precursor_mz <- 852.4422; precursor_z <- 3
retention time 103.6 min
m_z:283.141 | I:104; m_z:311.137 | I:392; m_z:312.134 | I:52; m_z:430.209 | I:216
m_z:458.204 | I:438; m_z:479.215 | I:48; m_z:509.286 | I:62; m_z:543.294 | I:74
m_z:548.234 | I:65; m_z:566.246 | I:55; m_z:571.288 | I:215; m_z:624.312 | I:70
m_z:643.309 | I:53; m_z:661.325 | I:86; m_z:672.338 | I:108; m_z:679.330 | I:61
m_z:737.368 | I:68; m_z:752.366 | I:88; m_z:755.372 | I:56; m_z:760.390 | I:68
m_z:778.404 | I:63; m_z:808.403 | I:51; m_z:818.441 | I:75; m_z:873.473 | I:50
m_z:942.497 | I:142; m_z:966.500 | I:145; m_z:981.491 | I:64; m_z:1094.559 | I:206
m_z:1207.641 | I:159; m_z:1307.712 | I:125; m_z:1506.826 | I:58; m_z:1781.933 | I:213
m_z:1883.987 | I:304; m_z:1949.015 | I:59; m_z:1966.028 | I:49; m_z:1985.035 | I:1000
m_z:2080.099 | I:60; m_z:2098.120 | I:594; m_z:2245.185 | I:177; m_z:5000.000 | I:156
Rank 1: [-17.0265]-QAGAFITTFESIVLQLTQDAGHPK - tentative, 50% or [-17.0265]-QAGAFLTTFESIVLQLTQDAGHPK - tentative, 50%
Explained peaks, taking the likeliest candidate:
- 283.14: a4
- 311.14: b4
- 430.21: a5
- 458.20: b5
- 479.22: internal-TTFE
- 509.29: y5
- 543.29: a6
- 571.29: b6
- 624.31: y6
- 672.34: b7
- 752.37: y7
- 755.37: b8-H2O
- 818.44: y15^2
- 942.50: y17^2
- 966.50: y9
- 1094.56: y10
- 1207.64: y11
- 1506.83: y14
- 1883.99: y17
- 1985.04: y18
- 2080.10: y19-H2O
- 2098.12: y19
- 2245.19: y20

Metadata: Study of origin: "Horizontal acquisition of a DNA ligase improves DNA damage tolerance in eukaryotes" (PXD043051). Taxonomy: Adineta vaga. Experimental condition: material: whole animal soluble protein extract. Proteins were subjected to digestion with trypsin. Instrument | timsTOF Pro.